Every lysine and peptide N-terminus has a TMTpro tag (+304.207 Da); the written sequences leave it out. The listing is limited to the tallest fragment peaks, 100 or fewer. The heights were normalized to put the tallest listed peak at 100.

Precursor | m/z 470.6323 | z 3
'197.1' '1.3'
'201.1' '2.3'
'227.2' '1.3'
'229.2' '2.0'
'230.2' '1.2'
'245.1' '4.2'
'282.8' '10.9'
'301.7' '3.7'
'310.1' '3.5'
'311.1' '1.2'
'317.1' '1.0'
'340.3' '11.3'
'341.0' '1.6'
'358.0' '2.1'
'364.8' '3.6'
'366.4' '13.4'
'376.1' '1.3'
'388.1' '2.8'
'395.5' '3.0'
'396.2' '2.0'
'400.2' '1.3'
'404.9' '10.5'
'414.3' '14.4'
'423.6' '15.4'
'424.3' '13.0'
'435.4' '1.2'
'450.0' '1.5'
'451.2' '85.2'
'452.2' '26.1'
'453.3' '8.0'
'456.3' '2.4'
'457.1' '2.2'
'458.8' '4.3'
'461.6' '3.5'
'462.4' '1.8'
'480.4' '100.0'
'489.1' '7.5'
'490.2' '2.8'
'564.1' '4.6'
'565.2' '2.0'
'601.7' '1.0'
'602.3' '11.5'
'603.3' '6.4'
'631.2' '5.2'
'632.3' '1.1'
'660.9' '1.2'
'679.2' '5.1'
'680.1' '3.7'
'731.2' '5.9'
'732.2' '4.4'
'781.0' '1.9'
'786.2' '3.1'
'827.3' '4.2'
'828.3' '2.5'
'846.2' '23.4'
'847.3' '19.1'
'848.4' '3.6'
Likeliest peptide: AILEDLK (tentative); else ALIEDIK (tentative)
These differ only by I and L, which have the same mass.
Annotation (first sequence): 451.2 [y1], 564.1 [y2], 282.8 [y2 2+], 679.2 [y3], 340.3 [y3 2+], 404.9 [y4 2+], 489.1 [b2], 602.3 [b3], 731.2 [b4], 366.4 [b4 2+], 846.2 [b5], 423.6 [b5 2+], 480.4 [b6 2+], 452.2 [y1 iso1], 490.2 [b2 iso1], 565.2 [y2 iso1]

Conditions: Sample: Bacillus phage SPO1. Recorded for this sample: material: phage-infected cell lysate; extract: soluble protein after heat treatment (PISA); multiplexed conditions: buffer control, 3′3′-cGAMP 200 µM, 3′3′-cGG 200 µM; heat gradient 48–58 °C. Digestion was done with trypsin. How were the spectra acquired? On Orbitrap Eclipse, using CID. Expect fragment mass errors of up to 0.5 m/z.